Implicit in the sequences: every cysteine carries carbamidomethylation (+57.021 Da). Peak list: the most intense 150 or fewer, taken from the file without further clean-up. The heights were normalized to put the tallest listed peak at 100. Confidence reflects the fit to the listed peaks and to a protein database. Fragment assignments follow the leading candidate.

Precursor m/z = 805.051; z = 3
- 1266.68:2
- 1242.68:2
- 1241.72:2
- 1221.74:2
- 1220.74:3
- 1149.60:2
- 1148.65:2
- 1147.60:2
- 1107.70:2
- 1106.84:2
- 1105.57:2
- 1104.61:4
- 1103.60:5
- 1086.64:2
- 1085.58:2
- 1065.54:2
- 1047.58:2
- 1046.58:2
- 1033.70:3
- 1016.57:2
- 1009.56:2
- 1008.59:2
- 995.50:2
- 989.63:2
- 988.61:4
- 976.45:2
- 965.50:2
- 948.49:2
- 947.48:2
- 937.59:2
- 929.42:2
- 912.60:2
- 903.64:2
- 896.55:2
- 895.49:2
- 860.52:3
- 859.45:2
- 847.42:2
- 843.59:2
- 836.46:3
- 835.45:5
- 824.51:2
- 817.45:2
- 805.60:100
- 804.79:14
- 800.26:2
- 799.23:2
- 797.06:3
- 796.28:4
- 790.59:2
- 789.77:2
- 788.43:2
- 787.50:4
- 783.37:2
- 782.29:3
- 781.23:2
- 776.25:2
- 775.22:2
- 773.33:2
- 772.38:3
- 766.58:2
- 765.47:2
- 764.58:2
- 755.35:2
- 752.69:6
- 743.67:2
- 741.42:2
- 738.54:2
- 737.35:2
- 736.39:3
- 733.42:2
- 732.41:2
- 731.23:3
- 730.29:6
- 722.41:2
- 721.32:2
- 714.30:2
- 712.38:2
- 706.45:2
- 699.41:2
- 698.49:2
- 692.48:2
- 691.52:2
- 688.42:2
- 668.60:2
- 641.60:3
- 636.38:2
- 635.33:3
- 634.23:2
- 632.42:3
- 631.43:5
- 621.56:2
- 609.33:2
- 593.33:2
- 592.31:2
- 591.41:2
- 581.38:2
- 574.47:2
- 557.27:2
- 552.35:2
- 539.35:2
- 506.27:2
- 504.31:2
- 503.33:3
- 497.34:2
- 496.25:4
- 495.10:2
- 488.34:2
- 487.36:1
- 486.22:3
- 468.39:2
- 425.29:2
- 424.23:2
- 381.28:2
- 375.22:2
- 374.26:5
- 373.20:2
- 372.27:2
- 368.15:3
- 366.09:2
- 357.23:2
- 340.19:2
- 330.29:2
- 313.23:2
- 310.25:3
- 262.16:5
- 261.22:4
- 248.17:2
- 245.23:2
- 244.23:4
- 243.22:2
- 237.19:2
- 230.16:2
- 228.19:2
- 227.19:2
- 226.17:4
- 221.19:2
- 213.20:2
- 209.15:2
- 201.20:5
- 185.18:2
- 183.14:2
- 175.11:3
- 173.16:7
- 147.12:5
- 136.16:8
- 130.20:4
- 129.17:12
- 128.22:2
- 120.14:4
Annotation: y1 +K 147.12, y2 +N 261.22, y3 +I 374.26, y4 +E 503.33, y5 +K 631.43, y6 +V 730.29, y7 +E 859.45, y8 +E 988.61, y9 +D 1103.60, y10 +Y 1266.68, y12^2+ +NT 741.42, y17^2+ 1033.70, b2 +VT 201.20, b5 +FDK 591.41, b6 +D 706.45, b7 +E 835.45, b9 +PN 1046.58, b10 +T 1147.60, b10^2+ 574.47, y1-18 129.17, y2-18 243.22, y9-18 1085.58, b2-18 183.14, b6-18 688.42, b7-18 817.45, a2 173.16, immonium F 120.14, immonium Y 136.16, y6 isotope 731.23, b7 isotope 836.46, y8 isotope 989.63, b9 isotope 1047.58, y9 isotope 1104.61
Matches:
1. VTFDKDEPNTYDEEVKEINK (99%)
Share of listed intensity explained: 25%; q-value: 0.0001; Source protein: Sodium/potassium-transporting ATPase subunit beta (A0A913XFG6); Position in protein: 99-118; Protein's organism: Exaiptasia diaphana; Precursor neutral mass: 2412.131 Da

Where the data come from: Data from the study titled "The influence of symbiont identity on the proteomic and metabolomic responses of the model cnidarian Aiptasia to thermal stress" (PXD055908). Taxonomy: Exaiptasia diaphana. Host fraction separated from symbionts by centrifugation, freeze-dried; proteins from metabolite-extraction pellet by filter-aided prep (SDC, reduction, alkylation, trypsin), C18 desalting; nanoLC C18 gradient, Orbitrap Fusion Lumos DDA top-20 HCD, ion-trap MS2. The sample: material: host tissue fraction (symbionts removed). Enzyme: trypsin. Instrument = Orbitrap Fusion Lumos; fragmentation = HCD. Expect fragment mass errors of up to 0.5 m/z.